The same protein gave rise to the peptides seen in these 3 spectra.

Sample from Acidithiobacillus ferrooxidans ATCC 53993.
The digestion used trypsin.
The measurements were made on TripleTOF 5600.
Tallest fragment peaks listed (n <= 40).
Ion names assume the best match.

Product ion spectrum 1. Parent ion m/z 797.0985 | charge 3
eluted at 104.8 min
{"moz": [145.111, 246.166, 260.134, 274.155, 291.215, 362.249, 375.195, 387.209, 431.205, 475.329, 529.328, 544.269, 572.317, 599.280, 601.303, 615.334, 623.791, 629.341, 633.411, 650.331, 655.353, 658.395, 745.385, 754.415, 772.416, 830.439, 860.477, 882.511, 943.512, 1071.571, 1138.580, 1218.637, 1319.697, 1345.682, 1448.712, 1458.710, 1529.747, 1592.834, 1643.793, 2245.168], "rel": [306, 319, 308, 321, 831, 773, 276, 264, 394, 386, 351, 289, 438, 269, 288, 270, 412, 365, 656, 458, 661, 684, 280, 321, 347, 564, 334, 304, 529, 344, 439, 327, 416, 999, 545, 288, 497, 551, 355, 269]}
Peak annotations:
291.215,y(1)
362.249,y(2)
633.411,y(5)
1529.747,b(13)
623.791,b(10)^2+
431.205,b(3)
475.329,y(3)
1643.793,b(14)
260.134,b(1)
1458.710,b(12)
601.303,b(5)
Interpretation: [iTRAQ4plex]-DNGIGMNRDEVIANIGTIAK[iTRAQ4plex] [0.99]

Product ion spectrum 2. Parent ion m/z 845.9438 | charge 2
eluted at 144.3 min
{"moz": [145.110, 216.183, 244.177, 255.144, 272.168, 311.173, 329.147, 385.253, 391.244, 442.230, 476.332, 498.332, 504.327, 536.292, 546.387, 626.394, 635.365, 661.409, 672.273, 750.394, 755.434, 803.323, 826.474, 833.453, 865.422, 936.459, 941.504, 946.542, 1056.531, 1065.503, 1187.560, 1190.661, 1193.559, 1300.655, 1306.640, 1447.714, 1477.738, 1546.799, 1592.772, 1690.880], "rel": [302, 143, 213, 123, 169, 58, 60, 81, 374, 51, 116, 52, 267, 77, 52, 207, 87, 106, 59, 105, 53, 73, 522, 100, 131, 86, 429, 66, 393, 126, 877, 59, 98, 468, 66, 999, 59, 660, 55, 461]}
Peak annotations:
1447.714,y(12)
1187.560,y(10)
826.474,y(7)
1300.655,y(11)
1690.880,precursor
941.504,y(8)
1056.531,y(9)
391.244,b(2)
145.110,intact tag
504.327,b(3)
244.177,b(1)
626.394,y(5)
272.168,y(2)
216.183,a(1)
865.422,b(6)
1065.503,b(8)
255.144,y(2)-NH3
476.332,a(3)
750.394,b(5)
1193.559,b(9)
635.365,b(4)
936.459,b(7)
385.253,y(3)
1306.640,b(10)
329.147,internal-AEQ
755.434,y(6)
498.332,y(4)
442.230,internal-AEQL
Interpretation: [iTRAQ4plex]-VFIMDDAEQLLPR [0.99]

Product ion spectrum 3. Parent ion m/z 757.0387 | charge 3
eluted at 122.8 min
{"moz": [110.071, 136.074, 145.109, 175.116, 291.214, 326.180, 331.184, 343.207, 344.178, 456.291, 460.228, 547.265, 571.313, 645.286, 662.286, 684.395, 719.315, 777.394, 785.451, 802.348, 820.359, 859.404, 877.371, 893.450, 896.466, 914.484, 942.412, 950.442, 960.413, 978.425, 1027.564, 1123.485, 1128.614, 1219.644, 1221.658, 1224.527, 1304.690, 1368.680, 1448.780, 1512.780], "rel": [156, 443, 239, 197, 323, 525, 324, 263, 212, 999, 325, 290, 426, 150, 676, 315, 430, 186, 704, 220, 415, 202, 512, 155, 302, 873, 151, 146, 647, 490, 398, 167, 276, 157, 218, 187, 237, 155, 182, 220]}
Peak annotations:
456.291,y(4)
914.484,y(8)
785.451,y(7)
662.286,b(4)
960.413,b(8)-H2O
326.180,y(3)-NH3
877.371,b(7)
978.425,b(8)
136.074,imm(Y)
719.315,b(5)
571.313,y(5)
820.359,b(6)
1027.564,y(9)
460.228,b(2)
331.184,b(1)
684.395,y(6)
896.466,y(8)-H2O
547.265,b(3)
1128.614,y(10)
343.207,y(3)
145.109,intact tag
802.348,b(6)-H2O
344.178,internal-TLE
175.116,y(1)
1224.527,b(10)-H2O
1123.485,b(9)-H2O
Interpretation: [iTRAQ4plex]-WESDGTGTYTLETLDLPAR [0.99]

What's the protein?
Chaperone protein HtpG (htpG, B5EQZ5).

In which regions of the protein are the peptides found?
DNGIGMNRDEVIANIGTIAK (81-100), WESDGTGTYTLETLDLPAR (155-173), VFIMDDAEQLLPR (305-317).

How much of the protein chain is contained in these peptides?
Of 629 residues, they cover 52 (8%).